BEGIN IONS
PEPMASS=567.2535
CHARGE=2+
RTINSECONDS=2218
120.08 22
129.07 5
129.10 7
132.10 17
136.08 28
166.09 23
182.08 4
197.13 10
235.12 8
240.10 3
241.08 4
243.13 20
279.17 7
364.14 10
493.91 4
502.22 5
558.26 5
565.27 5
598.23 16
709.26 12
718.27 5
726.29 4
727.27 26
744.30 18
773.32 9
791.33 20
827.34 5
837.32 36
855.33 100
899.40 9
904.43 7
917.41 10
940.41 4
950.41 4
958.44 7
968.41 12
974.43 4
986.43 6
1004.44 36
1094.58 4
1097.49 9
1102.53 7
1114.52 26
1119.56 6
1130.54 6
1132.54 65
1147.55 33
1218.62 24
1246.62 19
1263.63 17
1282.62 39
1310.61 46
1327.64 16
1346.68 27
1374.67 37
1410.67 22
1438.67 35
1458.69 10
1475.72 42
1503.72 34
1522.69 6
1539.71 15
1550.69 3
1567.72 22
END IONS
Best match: HPM[+15.9949]TDEQIF
P(correct): 99%
Monoisotopic mass: 1132.4859 Da | Mass error: +5.8 ppm | Intensity explained: 26% | Cleavages seen: 5 of 8 | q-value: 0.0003 | From protein: Protein TANC1 (TANC1, Q9C0D5) | Precursor neutral mass: 1132.492 Da | Residues whose order the peaks leave open: H1-P2, M3-D5
Fragment assignments: 166.09 [y1] | 235.12 [b2] | 279.17 [y2] | 364.14 [b6++] | 598.23 [b5] | 709.26 [b6-H2O] | 718.27 [internal-PM[+15.9949]TDEQ] | 727.27 [b6] | 791.33 [b7-CH4SO] | 827.34 [a7] | 837.32 [b7-H2O] | 855.33 [b7] | 940.41 [a8] | 950.41 [b8-H2O] | 968.41 [b8]

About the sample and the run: Sample organism: Homo sapiens. Experimental condition: strain: C1R.B*35:01; material: B-lymphoblastoid cells; genotype: transfected with HLA-B*35:01; treatment: uninfected; extract: HLA class I peptides immunopurified with W6/32 antibody; fraction: pool 8. Keep in mind that nobody digested this sample with a protease before measuring it. Instrument = Q Exactive.